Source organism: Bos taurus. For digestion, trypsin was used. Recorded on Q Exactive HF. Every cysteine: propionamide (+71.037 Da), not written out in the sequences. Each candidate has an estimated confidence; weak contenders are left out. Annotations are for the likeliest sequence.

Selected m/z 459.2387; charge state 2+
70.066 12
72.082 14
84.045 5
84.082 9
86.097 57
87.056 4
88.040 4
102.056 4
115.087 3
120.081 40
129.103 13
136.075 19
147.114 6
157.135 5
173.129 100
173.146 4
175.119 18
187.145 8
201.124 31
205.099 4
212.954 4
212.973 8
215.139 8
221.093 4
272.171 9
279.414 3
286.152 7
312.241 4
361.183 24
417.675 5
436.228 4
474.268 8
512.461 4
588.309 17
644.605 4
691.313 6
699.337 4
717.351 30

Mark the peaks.
84.045  immonium E-H2O
86.097  immonium L/I
87.056  immonium N
102.056  immonium E
173.129  a2+
175.119  y1+
201.124  b2+
286.152  y2-H2O+
361.183  y3+
474.268  y4+
588.309  y5+
699.337  y6-H2O+
717.351  y6+

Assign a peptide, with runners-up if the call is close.
SLENLGER
Assignment confidence: 99%
Also possible: none

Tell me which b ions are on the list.
b2.

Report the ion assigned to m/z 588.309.
The identity of the m/z 588.309 peak is y5+: the last 5 residues (NLGER), charge 1+.